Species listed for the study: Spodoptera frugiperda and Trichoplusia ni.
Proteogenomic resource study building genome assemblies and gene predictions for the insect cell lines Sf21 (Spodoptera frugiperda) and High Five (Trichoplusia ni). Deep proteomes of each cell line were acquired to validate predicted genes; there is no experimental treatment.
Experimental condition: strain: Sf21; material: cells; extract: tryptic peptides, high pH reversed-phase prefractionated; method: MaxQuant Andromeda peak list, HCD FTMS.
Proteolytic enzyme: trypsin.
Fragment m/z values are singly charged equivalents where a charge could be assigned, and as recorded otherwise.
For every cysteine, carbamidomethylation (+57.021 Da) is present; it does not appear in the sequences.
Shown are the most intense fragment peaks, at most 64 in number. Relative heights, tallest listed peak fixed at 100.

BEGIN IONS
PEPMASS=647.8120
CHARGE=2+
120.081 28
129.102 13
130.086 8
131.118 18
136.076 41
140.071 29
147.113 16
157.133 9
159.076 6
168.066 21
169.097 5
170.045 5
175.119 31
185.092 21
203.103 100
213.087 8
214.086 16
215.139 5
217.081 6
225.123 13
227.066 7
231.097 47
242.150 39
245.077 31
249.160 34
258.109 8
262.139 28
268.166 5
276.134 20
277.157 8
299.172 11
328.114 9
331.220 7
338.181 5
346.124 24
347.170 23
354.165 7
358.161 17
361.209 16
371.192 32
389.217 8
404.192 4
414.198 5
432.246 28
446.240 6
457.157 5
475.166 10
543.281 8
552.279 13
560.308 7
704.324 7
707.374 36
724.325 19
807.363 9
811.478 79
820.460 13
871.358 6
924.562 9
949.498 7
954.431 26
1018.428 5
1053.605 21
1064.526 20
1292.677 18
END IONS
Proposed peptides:
* TEDEIFQAVDK (prob. 99%)
PTMs: none; Molecular formula: C56H87N13O22; Matched intensity: 44%; Bonds covered: 9 of 10; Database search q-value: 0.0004; Precursor neutral mass: 1293.609 Da
Fragment assignments:
ion	m/z
y1	147.113
y2	262.139
y3	361.209
y4	432.246
y5	560.308
y6	707.374
y7	820.460
y8	949.498
y9	1064.526
b2	231.097
b3	346.124
b4	475.166
y1-H2O	129.102
y1-NH3	130.086
y5-NH3	543.281
b2-H2O	213.087
b3-H2O	328.114
b4-H2O	457.157
a2	203.103
QAV internal	299.172
FQA internal	347.170
DEI internal	358.161
IFQ internal	389.217
QAVD internal	414.198
FQAV internal	446.240
immonium F	120.081